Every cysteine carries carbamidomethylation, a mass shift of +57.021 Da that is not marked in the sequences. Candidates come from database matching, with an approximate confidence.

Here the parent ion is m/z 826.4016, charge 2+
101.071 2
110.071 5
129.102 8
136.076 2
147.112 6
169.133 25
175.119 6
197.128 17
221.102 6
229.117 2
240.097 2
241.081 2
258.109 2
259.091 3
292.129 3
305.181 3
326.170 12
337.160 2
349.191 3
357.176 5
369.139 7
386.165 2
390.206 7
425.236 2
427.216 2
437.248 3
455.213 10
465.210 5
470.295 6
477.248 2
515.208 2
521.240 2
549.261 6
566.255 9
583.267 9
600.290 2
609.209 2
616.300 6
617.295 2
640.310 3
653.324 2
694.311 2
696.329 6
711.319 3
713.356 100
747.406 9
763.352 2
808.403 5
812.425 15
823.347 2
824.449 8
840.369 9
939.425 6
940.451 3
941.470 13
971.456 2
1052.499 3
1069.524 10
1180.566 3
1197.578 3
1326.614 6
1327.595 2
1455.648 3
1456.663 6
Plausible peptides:
  PVEEQQEVPPETNR: almost certain, 99%
Modified residues: none
Molecular formula: C69H110N20O27
Theoretical neutral mass: 1650.7849 Da
Mass error: +2.2 ppm
Intensity explained: 72%
Bond coverage: 10 of 13
Source protein: Aspartyl/asparaginyl beta-hydroxylase (ASPH, Q12797)
Position in protein: 302-315
Order taken from the database: P1-V2, P10-E11, T12-N13
Interpreted peaks:
| m/z | ion |
|---|---|
| 713.356 | y6 |
| 169.133 | a2 |
| 197.128 | b2 |
| 812.425 | y7 |
| 941.470 | y8 |
| 326.170 | b3 |
| 455.213 | b4 |
| 1069.524 | y9 |
| 566.255 | b5-NH3 |
| 583.267 | b5 |
| 840.369 | b7 |
| 390.206 | y3 |
| 616.300 | y5 |
| 175.119 | y1 |
| 696.329 | y6-NH3 |
| 1326.614 | y11 |
| 939.425 | b8 |
| 357.176 | int QEV |
| 259.091 | int EE |
| 1197.578 | y10 |
| 1052.499 | y9-NH3 |
| 711.319 | b6 |
| 1180.566 | y10-NH3 |
| 1455.648 | y12 |
| 823.347 | b7-NH3 |
| 427.216 | a4 |
| 386.165 | int EQQ |
| 515.208 | int EEQQ |
| 229.117 | int VE |
| 101.071 | immonium Q |
| 694.311 | b6-NH3 |
| 240.097 | int EQ-H2O |
| 241.081 | int EE-H2O |
| 258.109 | int EQ |

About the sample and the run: The sample was obtained from Homo sapiens. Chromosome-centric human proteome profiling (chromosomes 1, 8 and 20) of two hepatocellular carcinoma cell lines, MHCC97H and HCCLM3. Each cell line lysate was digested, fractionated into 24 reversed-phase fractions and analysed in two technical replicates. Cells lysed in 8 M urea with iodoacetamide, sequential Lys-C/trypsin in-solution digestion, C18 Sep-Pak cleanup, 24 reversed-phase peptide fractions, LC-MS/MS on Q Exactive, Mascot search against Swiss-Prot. Recorded for this sample: run type: fraction series; strain: HCCLM3; material: cells; health: hepatocellular carcinoma; method: Q Exactive, data-dependent LC-MS/MS. Ion dissociation was performed by HCD.